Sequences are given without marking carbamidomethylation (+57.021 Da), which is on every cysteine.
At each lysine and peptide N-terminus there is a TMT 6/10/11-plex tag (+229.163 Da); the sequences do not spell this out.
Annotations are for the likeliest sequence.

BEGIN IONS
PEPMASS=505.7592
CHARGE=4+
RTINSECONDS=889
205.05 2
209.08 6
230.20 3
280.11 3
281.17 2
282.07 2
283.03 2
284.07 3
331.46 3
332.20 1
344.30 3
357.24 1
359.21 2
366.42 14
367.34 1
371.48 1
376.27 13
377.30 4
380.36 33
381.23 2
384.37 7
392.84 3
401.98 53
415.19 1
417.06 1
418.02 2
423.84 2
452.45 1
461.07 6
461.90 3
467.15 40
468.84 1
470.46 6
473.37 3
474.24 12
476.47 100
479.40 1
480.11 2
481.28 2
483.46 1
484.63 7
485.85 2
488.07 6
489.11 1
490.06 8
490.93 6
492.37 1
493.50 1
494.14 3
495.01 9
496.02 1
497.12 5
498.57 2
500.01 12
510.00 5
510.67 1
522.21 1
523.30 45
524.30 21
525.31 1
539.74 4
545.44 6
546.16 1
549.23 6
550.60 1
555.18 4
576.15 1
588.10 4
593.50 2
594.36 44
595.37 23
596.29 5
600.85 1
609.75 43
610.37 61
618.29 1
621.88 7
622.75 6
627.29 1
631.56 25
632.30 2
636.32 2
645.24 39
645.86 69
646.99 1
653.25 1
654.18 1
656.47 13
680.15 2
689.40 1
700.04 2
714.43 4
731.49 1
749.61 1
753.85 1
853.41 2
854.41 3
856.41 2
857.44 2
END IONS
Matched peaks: 376.27 y1, 523.30 y2, 594.36 y3, 366.42 y4 2+, 401.98 y5 2+, 631.56 y10 2+, 380.36 b4 2+, 609.75 b9 2+, 645.24 b10 2+, 476.47 b11 3+, 500.01 b12 3+, 377.30 y1 13C, 524.30 y2 13C, 595.37 y3 13C
Matches:
- EREDSGDAEAHAFK - 0.99
Modifications: only the fixed ones; Theoretical neutral mass: 2019.0063 Da; Share of listed intensity explained: 53%; From protein: Bromodomain-containing protein 7 (BRD7, Q9NPI1); Protein's organism: Homo sapiens

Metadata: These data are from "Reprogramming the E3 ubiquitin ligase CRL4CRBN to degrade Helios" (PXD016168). The sample analysed here came from Homo sapiens. Sample conditions: run type: fraction series; strain: Jurkat; material: cells; health: T-cell acute lymphoblastic leukemia cell line; time: 4 hours; tmt channels: vehicle (DMSO) x3, ALV1 1 µM, ALV2 1 µM; fraction: 2. Protease for the digest: trypsin. How were the spectra acquired? On Orbitrap Fusion Lumos, using CID. The fragment scans are low resolution (about ±0.5 m/z).